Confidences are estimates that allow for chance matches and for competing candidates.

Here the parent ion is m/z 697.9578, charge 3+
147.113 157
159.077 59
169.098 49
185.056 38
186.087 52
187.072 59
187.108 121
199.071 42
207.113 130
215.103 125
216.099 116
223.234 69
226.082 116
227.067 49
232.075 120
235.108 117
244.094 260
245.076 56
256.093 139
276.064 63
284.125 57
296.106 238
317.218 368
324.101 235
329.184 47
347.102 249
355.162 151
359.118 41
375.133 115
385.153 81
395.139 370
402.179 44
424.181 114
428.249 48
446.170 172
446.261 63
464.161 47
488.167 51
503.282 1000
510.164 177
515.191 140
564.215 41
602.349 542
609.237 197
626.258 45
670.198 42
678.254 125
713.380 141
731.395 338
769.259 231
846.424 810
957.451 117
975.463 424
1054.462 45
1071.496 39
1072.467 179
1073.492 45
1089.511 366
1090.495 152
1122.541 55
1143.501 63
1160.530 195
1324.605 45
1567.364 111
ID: VDC(+57.02)AYC(+57.02)YANEDEVGEGLK
Conf.: 99%
Modified residues: carbamidomethylation on C3 and carbamidomethylation on C6; Share of listed intensity explained: 78%; Cleavages seen: 14 of 17; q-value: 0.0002; Protein: NADP-dependent oxidoreductase domain-containing protein (BJF96_g9469, A0A2J8DSQ4); Protein's organism: Verticillium dahliae; Specificity: one end was not made by the enzyme
Marked peaks: 147.11 (y1); 159.08 (GE-CO internal); 186.09 (AN internal); 187.07 (GE internal); 187.11 (a2); 207.11 (AY-CO internal); 215.10 (b2); 216.10 (NE-CO internal); 226.08 (NE-H2O internal); 227.07 (ED-H2O internal); 232.08 (C(+57.02)A internal); 235.11 (AY internal); 244.09 (NE internal); 245.08 (ED internal); 276.06 (DC(+57.02) internal); 296.11 (YC(+57.02)-CO internal); 317.22 (y3); 324.10 (YC(+57.02) internal); 347.10 (DC(+57.02)A internal); 359.12 (NED internal); 375.13 (b3); 395.14 (C(+57.02)AY internal); 428.25 (y4-H2O); 446.17 (b4); 446.26 (y4); 503.28 (y5); 510.16 (DC(+57.02)AY internal); 602.35 (y6); 609.24 (b5); 713.38 (y7-H2O); 731.40 (y7); 769.26 (b6); 846.42 (y8); 957.45 (y9-H2O); 975.46 (y9); 1071.50 (y10-H2O); 1089.51 (y10)

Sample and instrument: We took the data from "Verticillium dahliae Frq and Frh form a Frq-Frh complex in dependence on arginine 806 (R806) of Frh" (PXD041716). Species sampled: Verticillium dahliae JR2. Protease: trypsin. Note that the instrument was Q Exactive HF. Fragments with a clear isotope pattern were recalculated as singly charged ions.